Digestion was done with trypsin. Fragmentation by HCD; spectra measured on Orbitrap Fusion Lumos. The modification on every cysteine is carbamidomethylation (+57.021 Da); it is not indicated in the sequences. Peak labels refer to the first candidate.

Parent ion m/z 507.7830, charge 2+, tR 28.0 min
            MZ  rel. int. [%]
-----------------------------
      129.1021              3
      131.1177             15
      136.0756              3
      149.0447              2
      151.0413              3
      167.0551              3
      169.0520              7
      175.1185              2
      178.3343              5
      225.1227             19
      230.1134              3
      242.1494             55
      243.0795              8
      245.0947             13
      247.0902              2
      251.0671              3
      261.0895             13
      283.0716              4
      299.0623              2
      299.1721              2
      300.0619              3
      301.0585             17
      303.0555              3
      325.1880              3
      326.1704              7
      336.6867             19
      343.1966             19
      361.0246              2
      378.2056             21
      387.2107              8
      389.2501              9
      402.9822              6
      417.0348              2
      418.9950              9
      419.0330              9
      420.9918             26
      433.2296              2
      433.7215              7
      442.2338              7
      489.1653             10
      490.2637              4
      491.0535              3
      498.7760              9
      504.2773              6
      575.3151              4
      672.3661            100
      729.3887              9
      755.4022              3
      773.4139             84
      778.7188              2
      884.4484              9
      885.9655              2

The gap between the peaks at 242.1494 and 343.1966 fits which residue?
The gap is 101.0472, which matches threonine (T), residue mass 101.0477.

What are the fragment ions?
y1 = 175.1185, y3 = 389.2501, y4 = 504.2773, y5 = 575.3151, y6 = 672.3661, y6²⁺ = 336.6867, y7 = 773.4139, y7²⁺ = 387.2107, b2 = 242.1494, b3 = 343.1966, y7-H2O = 755.4022, y7-H2O²⁺ = 378.2056, y8-NH3 = 884.4484, y8-H2O²⁺ = 442.2338, b2-NH3 = 225.1227, b3-H2O = 325.1880, b3-NH3 = 326.1704, precursor-H2O²⁺ = 498.7760, internal QT = 230.1134

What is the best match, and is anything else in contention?
LQTPADTIR
How sure: confident, 99%
Other possibilities: none